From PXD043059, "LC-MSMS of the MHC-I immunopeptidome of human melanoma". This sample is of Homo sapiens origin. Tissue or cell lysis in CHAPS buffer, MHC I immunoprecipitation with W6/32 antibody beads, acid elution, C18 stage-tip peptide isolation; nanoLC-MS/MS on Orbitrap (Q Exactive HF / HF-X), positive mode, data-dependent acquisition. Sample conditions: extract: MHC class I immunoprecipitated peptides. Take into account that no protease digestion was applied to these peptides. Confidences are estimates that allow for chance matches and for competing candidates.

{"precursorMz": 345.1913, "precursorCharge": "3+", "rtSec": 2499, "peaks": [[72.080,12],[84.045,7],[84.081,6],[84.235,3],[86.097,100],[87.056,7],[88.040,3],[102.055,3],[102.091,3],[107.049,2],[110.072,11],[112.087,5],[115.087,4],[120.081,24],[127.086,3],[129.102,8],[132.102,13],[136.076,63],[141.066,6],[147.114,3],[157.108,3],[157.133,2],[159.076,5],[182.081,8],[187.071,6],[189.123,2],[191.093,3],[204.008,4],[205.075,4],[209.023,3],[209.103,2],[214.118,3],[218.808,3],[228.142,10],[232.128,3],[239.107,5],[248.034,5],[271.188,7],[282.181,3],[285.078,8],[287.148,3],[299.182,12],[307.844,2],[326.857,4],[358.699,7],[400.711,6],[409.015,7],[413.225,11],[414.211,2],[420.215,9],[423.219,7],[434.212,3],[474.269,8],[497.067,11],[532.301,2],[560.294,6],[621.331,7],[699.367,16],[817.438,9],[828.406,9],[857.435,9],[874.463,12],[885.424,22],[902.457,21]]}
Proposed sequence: RAANFREGL, confident
Elemental formula: C44H72N16O13
Monoisotopic mass: 1032.5465 Da
Intensity explained: 57%
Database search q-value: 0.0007
Species: Homo sapiens
Observed mass: 1032.552 Da
Labelled peaks: {"imm E-18": 84.05, "imm L/I": 86.10, "imm N": 87.06, "imm E": 102.06, "imm R-17": 112.09, "imm F": 120.08, "y1": 132.10, "internal EG-28": 159.08, "internal EG": 187.07, "y2": 189.12, "b2": 228.14, "a3": 271.19, "b3": 299.18, "b6(2+)": 358.70, "b4": 413.23, "b7-18(2+)": 414.21, "b7(2+)": 423.22, "y4": 474.27, "a5": 532.30, "b5": 560.29, "y5": 621.33, "b6-17": 699.37, "b7-17": 828.41, "a8": 874.46, "b8-17": 885.42, "b8": 902.46}